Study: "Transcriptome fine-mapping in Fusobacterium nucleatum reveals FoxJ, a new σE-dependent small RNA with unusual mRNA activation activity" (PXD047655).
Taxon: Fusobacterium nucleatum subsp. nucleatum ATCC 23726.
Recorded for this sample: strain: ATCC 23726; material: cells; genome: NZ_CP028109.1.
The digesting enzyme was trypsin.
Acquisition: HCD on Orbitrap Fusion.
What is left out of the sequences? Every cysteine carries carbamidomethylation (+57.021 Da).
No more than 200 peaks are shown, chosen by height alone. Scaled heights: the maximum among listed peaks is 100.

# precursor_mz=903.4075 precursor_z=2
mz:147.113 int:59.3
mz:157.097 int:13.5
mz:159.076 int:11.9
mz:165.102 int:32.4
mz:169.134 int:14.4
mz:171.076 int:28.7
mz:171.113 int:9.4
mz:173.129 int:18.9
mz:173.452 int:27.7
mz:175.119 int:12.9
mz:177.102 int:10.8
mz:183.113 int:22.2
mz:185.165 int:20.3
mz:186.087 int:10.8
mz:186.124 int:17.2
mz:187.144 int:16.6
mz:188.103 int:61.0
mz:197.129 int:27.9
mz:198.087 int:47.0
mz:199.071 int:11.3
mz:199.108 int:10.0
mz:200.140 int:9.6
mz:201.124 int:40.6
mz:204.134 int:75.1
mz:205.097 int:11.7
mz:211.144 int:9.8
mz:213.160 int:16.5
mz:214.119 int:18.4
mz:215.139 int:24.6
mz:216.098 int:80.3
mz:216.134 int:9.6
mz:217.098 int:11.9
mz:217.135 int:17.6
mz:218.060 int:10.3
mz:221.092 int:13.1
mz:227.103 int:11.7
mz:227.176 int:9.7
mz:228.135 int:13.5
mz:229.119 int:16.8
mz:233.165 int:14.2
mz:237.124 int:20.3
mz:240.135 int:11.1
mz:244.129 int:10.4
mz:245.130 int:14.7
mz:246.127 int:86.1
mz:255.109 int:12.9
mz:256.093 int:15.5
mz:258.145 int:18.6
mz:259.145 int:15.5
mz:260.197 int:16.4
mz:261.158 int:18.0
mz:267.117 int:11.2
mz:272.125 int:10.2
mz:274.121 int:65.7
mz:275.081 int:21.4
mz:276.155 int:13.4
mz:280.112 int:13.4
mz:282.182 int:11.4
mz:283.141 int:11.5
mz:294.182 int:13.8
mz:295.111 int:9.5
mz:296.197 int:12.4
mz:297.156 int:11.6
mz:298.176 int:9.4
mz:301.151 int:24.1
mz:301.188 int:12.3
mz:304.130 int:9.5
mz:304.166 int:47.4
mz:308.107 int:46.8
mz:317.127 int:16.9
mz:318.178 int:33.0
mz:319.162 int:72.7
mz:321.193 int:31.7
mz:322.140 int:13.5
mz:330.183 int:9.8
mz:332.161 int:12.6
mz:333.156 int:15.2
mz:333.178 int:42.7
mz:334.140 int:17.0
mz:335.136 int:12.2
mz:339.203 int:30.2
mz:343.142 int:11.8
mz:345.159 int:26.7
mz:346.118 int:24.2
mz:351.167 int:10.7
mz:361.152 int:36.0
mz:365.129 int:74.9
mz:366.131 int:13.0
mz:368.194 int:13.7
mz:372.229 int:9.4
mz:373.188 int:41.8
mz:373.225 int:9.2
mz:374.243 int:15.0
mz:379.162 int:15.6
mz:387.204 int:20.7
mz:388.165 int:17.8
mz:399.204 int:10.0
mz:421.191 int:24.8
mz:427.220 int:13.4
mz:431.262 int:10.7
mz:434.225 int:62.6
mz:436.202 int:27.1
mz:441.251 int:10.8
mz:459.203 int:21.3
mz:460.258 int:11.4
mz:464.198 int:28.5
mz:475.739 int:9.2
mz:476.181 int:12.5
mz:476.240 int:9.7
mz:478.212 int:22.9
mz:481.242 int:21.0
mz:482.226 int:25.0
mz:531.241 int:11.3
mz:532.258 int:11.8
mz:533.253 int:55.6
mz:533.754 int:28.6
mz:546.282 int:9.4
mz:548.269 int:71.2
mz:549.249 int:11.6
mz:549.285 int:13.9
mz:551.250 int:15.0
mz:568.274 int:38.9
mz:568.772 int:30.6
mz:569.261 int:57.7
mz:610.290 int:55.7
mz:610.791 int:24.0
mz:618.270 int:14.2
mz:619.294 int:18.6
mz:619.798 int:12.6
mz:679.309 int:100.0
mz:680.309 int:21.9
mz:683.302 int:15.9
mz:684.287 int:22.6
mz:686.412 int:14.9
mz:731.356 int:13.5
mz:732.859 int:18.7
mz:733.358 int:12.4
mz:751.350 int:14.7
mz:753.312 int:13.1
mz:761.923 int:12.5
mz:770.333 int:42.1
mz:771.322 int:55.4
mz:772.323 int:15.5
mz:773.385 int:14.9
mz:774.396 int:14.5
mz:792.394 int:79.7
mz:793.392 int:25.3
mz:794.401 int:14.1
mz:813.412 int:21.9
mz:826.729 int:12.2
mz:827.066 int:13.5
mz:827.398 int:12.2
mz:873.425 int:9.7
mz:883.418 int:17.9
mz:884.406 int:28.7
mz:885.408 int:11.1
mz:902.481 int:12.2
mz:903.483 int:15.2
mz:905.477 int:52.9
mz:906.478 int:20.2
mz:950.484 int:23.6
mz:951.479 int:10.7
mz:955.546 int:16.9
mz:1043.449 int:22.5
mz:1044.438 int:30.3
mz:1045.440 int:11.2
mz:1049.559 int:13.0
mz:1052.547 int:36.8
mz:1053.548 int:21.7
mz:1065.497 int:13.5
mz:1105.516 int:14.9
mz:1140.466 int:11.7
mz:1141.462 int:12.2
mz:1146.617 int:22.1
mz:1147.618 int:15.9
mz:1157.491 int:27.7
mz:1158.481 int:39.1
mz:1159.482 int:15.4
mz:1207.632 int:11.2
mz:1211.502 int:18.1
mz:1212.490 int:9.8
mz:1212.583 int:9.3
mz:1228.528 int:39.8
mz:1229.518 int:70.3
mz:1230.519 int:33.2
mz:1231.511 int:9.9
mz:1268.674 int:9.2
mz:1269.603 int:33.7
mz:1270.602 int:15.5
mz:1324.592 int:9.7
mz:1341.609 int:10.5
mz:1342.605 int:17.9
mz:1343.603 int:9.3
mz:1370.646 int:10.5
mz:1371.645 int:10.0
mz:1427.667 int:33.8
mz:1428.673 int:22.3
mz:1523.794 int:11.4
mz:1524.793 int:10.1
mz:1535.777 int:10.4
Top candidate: NTYGTGCFLLMNTGEK (confidence 90%)
Modifications: only the fixed ones; Monoisotopic mass: 1804.8124 Da; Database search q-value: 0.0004; Protein match: Glycerol kinase (glpK, Q8RHZ9); Position in protein: 262-277; Organism: Fusobacterium nucleatum; Neutral mass: 1804.800 Da
Fragment ions:
mz,ion
147.113,y1
276.155,y2
333.178,y3
434.225,y4
548.269,y5
679.309,y6
792.394,y7
905.477,y8
1052.547,y9
1212.583,y10
1269.603,y11
1370.646,y12
1427.667,y13
216.098,b2
379.162,b3
258.145,y2-H2O
531.241,y5-NH3
198.087,b2-H2O
199.071,b2-NH3
361.152,b3-H2O
188.103,a2
351.167,a3
304.130,int TYG-H2O
322.140,int TYG
365.129,int GCF
374.243,int FLL
421.191,int CFL
478.212,int GCFL
366.131,int GCF iso1
680.309,y6 iso1
793.392,y7 iso1
794.401,y7 iso2
906.478,y8 iso1
1053.548,y9 iso1
1270.602,y11 iso1
1371.645,y12 iso1
1428.673,y13 iso1
Probable second peptide in the scan: VGFCIANCLSDSYNGK [z=2] - b2 157.097, y2 204.134, b3 304.166, y3 318.178, b4 464.198, y4 481.242, y5 568.274, y6 683.302, y7 770.333, y8 883.418, y9 1043.449, y10 1157.491, y11 1228.528, y12 1341.609